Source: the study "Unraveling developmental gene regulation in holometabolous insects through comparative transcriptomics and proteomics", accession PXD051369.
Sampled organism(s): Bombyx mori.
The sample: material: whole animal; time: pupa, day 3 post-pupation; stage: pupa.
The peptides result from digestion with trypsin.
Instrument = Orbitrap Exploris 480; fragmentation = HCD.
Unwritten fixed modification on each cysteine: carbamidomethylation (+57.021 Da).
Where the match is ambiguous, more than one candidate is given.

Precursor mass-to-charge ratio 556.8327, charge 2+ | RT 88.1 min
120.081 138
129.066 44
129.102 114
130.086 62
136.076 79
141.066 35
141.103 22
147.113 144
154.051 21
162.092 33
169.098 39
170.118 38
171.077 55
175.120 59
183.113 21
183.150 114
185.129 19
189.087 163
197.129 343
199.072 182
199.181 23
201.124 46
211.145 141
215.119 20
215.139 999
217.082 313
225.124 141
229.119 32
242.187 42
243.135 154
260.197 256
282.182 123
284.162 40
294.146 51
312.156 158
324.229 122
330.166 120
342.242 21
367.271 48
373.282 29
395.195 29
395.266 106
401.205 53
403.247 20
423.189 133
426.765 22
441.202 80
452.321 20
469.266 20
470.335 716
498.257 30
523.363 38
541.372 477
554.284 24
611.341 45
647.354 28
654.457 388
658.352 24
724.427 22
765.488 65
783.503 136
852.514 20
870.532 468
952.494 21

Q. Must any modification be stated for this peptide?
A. Nope.

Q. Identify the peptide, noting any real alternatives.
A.
* ELSEIAPILK [secure]

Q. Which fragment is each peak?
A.
mz,ion
147.113,y1
260.197,y2
373.282,y3
470.335,y4
541.372,y5
654.457,y6
783.503,y7
870.532,y8
243.135,b2
330.166,b3
129.102,y1-H2O
130.086,y1-NH3
242.187,y2-H2O
452.321,y4-H2O
765.488,y7-H2O
852.514,y8-H2O
426.765,y8-H2O++
225.124,b2-H2O
312.156,b3-H2O
441.202,b4-H2O
554.284,b5-H2O
215.139,a2
141.103,int. AP-CO
169.098,int. AP
183.113,int. LS-H2O
183.150,int. PI-CO
185.129,int. IA
189.087,int. SE-CO
199.072,int. SE-H2O
201.124,int. LS
211.145,int. PI
217.082,int. SE
282.182,int. IAP
324.229,int. PIL
395.266,int. IAPI
401.205,int. SEIA

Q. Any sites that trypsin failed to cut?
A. None present.